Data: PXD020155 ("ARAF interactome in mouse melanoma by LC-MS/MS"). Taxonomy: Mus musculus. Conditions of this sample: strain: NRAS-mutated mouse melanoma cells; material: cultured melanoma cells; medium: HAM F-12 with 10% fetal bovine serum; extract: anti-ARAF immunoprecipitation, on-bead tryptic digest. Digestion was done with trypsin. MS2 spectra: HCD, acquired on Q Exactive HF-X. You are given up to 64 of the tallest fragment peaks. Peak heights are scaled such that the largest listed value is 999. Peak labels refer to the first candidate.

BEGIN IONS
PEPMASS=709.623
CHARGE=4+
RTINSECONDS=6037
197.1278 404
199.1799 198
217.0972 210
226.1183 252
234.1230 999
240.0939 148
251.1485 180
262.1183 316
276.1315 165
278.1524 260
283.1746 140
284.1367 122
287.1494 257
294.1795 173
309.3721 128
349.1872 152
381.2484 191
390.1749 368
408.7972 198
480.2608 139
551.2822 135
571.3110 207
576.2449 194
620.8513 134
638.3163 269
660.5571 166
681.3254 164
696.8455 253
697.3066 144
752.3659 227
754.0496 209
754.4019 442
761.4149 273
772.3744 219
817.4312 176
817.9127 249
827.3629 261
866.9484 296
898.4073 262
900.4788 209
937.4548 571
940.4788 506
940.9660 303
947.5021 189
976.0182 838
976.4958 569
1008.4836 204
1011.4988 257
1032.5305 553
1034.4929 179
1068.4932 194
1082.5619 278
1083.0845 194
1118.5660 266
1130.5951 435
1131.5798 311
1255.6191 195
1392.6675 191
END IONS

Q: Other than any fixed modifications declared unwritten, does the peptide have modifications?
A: No, none.

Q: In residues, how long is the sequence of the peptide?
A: 24 amino acid residues.

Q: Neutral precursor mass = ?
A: 2834.463 Da, i.e. (m/z − 1.00728) × 4.

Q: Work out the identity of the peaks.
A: 278.15 y2 +MK, 349.19 y3 +A, 761.41 y7, 1118.57 y10 +DLE, 1255.62 y11 +H, 1392.67 y12 +H, 696.85 y12²⁺, 817.43 y14²⁺ +IQ, 866.95 y15²⁺ +V, 940.48 y16²⁺ +F, 976.02 y17²⁺ +A, 1032.53 y18²⁺ +L, 1130.60 y20²⁺ +PV, 262.12 b2 +NF, 390.17 b3 +Q, 576.24 b4 +W, 772.37 b6 +PV, 287.15 y5-H2O²⁺, 551.28 y10-NH3²⁺, 752.37 y13-NH3²⁺, 234.12 a2, 197.13 internal-PV, 276.13 internal-FQ, 284.14 internal-WP, 381.25 internal-PVLA

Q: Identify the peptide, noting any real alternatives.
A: NFQWPVLAFVIQHHDLEGLEIAMK - 0.99

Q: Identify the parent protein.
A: E3 ubiquitin-protein ligase MYCBP2 (Mycbp2, Q7TPH6), residues 3609 to 3632.